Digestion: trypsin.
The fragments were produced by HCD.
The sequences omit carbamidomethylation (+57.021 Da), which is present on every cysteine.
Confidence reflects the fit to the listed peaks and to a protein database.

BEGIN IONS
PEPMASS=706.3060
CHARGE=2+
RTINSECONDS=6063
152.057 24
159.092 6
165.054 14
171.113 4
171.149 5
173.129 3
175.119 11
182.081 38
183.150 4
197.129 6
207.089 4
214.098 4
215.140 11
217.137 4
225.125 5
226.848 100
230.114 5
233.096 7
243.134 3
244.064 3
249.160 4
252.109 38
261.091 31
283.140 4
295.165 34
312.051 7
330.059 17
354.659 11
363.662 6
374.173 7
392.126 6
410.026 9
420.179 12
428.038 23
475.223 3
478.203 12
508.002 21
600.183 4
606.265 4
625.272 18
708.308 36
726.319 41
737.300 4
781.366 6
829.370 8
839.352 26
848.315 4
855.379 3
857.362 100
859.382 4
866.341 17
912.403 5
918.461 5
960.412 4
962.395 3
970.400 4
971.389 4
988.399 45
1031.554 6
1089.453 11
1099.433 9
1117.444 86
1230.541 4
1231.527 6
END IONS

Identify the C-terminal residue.
Tyrosine, i.e. Y.

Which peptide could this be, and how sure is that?
HNPEFTMMELY (confidence 99%)

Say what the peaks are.
| m/z | ion |
|---|---|
| 182.08 | y1+ |
| 215.14 | int(EL-CO) |
| 225.13 | int(EL-H2O) |
| 233.10 | int(TM) |
| 243.13 | int(EL) |
| 252.11 | b2+ |
| 261.09 | int(ME) |
| 295.17 | y2+ |
| 354.66 | b6-H2O++ |
| 363.66 | b6++ |
| 374.17 | int(PEF) |
| 420.18 | b7-H2O++ |
| 478.20 | b4+ |
| 625.27 | b5+ |
| 708.31 | b6-H2O+ |
| 726.32 | b6+ |
| 737.30 | int(PEFTMM) |
| 829.37 | a7+ |
| 839.35 | b7-H2O+ |
| 857.36 | b7+ |
| 988.40 | b8+ |
| 1089.45 | a9+ |
| 1099.43 | b9-H2O+ |
| 1117.44 | b9+ |